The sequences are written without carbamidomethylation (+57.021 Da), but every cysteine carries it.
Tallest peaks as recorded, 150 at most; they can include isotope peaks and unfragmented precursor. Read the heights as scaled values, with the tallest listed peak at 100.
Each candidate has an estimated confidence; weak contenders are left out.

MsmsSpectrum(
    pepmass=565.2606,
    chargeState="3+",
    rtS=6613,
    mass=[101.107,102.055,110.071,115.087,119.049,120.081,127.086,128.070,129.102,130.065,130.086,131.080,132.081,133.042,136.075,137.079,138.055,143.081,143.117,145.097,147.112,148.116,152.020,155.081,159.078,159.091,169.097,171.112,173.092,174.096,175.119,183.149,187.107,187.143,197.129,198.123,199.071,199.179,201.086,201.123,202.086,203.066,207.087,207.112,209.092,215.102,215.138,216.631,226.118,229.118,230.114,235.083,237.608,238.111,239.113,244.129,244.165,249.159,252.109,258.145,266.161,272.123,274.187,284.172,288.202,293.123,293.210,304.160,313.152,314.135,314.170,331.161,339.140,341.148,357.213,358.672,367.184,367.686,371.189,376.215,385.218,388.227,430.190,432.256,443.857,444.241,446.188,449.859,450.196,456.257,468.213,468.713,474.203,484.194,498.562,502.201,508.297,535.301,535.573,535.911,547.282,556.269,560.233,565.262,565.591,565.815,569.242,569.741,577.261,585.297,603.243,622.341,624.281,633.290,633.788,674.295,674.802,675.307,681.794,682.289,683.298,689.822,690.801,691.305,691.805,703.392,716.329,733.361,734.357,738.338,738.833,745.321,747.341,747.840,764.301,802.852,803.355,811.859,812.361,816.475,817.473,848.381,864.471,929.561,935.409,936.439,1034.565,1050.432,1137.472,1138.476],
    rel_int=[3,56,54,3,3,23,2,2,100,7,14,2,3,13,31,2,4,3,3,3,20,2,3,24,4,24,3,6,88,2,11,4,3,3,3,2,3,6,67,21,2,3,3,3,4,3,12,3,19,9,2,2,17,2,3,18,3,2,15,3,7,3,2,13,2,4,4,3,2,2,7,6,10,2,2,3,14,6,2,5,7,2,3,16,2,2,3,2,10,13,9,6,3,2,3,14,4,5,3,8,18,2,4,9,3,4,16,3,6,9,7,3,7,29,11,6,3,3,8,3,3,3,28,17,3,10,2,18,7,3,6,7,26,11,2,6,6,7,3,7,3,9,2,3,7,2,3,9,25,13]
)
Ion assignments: 147.112 = y1 +K; 432.256 = y3 +RE; 216.631 = y3++; 547.282 = y4 +D; 733.361 = y5 +W; 367.184 = y5++; 848.381 = y6 +D; 935.409 = y7 +S; 468.213 = y7++; 1050.432 = y8 +D; 1137.472 = y9 +S; 569.242 = y9++; 633.290 = y10++ +K; 690.801 = y11++ +D; 747.341 = y12++ +I; 498.562 = y12+++; 811.859 = y13++ +E; 201.086 = b2 +AE; 314.170 = b3 +I; 129.102 = y1-H2O; 130.086 = y1-NH3; 258.145 = y2-H2O; 716.329 = y5-NH3; 358.672 = y5-NH3++; 560.233 = y9-H2O++; 624.281 = y10-H2O++; 681.794 = y11-H2O++; 738.338 = y12-H2O++; 738.833 = y12-NH3++; 802.852 = y13-H2O++; 173.092 = a2; 565.262 = parent+++; 201.123 = internal ID-CO; 203.066 = internal SD; 229.118 = internal ID; 244.129 = internal DK; 313.152 = internal DKS-H2O; 331.161 = internal DKS; 357.213 = internal IDK; 444.241 = internal IDKS; 446.188 = internal DKSD; 101.107 = immonium K; 102.055 = immonium E; 159.091 = immonium W; 148.116 = y1 iso1; 174.096 = a2 iso1; 367.686 = y5++ iso1; 468.713 = y7++ iso1; 565.591 = parent+++ iso1; 569.741 = y9++ iso1; 633.788 = y10++ iso1; 691.305 = y11++ iso1; 691.805 = y11++ iso2; 747.840 = y12++ iso1; 803.355 = y13-H2O++ iso1; 812.361 = y13++ iso1; 1138.476 = y9 iso1
Top hit: AEIDKSDSDWDREK
ID confidence: secure, 99%
Mods: none
Chemical formula: C70H108N20O29
Theoretical neutral mass: 1692.7591 Da
Error: +0.5 ppm
Bond coverage: 12 of 13
Neutral mass: 1692.760 Da
Stretches of unproven order: R12-E13

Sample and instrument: Sample conditions: organism: Mycobacterium smegmatis; material: cell lysate immunoprecipitate; treatment: anti-FLAG pull-down; time: 12 h growth. The protease here was trypsin. MS2 spectra: HCD, acquired on orbitrap.